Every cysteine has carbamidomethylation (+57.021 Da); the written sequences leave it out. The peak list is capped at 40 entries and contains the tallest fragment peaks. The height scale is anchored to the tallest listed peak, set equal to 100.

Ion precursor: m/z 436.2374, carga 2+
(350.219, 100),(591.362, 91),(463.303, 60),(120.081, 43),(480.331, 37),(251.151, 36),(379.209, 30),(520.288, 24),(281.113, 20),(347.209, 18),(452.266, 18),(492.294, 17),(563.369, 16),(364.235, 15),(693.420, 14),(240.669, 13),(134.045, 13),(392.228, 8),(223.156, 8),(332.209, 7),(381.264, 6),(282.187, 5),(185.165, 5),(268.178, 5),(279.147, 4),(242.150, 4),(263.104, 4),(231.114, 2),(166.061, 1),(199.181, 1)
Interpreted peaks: 120.081 -> Imm-F; 223.156 -> a2; 251.151 -> b2; 263.104 -> y2-H2O; 281.113 -> y2; 364.235 -> b3; 492.294 -> b4; 563.369 -> a5; 591.362 -> b5
Peptide: HLIQVDF (probable, 90%)
Mods: none
Calculated monoisotopic mass: 870.4600 Da
Matched intensity: 40%
Backbone bonds with an ion: 4 of 6
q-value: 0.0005
Source protein: E3 ubiquitin-protein ligase RNF213 (RNF213, Q63HN8)
Neutral mass: 870.460 Da
Order not fixed by the main ion series: H1-L2, D6-F7

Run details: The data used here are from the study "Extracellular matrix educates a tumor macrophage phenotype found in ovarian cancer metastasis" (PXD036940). Sample source (organism): Homo sapiens. Conditions of this sample: clinical group: ovarian cancer metastasis; extract: ECM enrichment, urea solubilization, trypsin digest. Digestion was done with trypsin. Source instrument: Q Exactive.